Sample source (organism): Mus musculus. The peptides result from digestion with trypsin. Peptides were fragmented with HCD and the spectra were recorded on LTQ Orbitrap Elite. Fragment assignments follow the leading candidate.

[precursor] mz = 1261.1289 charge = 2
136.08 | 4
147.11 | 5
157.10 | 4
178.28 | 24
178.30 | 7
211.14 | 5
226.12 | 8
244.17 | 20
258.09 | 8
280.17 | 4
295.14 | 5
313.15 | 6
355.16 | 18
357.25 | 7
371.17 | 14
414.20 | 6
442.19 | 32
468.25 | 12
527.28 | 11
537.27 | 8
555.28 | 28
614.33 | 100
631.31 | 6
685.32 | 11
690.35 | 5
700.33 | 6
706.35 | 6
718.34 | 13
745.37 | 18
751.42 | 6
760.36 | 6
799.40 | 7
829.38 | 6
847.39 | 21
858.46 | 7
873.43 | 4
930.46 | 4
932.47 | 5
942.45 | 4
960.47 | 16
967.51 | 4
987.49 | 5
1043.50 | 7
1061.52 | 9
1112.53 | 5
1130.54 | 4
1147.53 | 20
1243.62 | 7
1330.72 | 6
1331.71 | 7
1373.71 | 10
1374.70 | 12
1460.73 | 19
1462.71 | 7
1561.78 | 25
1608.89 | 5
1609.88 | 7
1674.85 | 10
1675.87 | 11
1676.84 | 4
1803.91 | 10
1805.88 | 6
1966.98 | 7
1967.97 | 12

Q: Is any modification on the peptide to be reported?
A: Yes. On the peptide: carbamidomethylation on C13 and carbamidomethylation on C18.

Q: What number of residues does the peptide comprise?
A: 21 residues.

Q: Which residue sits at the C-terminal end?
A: K = lysine.

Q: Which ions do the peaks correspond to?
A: {"y1+": 147.11, "y2+": 244.17, "y3+": 357.25, "y5+": 614.33, "y6+": 745.37, "y7+": 858.46, "y8+": 987.49, "y9+": 1147.53, "y11+": 1373.71, "y12+": 1460.73, "y13+": 1561.78, "y14+": 1674.85, "y15+": 1803.91, "y16+": 1966.98, "b3+": 313.15, "b4+": 442.19, "b5+": 555.28, "b6+": 718.34, "b7+": 847.39, "b8+": 960.47, "b9+": 1061.52, "b12+": 1374.70, "b3-H2O+": 295.14, "b5-H2O+": 537.27, "b6-H2O+": 700.33, "b7-H2O+": 829.38, "b8-H2O+": 942.45, "b9-H2O+": 1043.50, "b10-H2O+": 1130.54, "b11-H2O+": 1243.62, "a2+": 157.10, "a4+": 414.20, "a5+": 527.28, "a6+": 690.35, "a8+": 932.47, "int(LP)": 211.14, "int(PQ)": 226.12, "int(PC(+57.02))": 258.09, "int(PQE)": 355.16, "int(PC(+57.02)L)": 371.17, "int(PQEL)": 468.25, "int(PQELY)": 631.31, "int(PQELYE)": 760.36, "imm Y": 136.08, "y14+ isotope": 1675.87, "y16+ isotope": 1967.97}

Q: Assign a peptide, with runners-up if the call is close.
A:
* SPQELYELTSLIC(+57.02)ELMPC(+57.02)LPK: 99%

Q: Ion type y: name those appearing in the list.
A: y1, y2, y3, y5, y6, y7, y8, y9, y11, y12, y13, y14, y15 and y16.

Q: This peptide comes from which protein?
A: E3 ubiquitin-protein ligase TRIP12 (Trip12, G5E870), residues 726 to 746.

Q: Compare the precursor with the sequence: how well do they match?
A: The calculated m/z is 1261.1230, so the error is +4.7 ppm.

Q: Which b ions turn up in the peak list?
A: b3, b4, b5, b6, b7, b8, b9 and b12.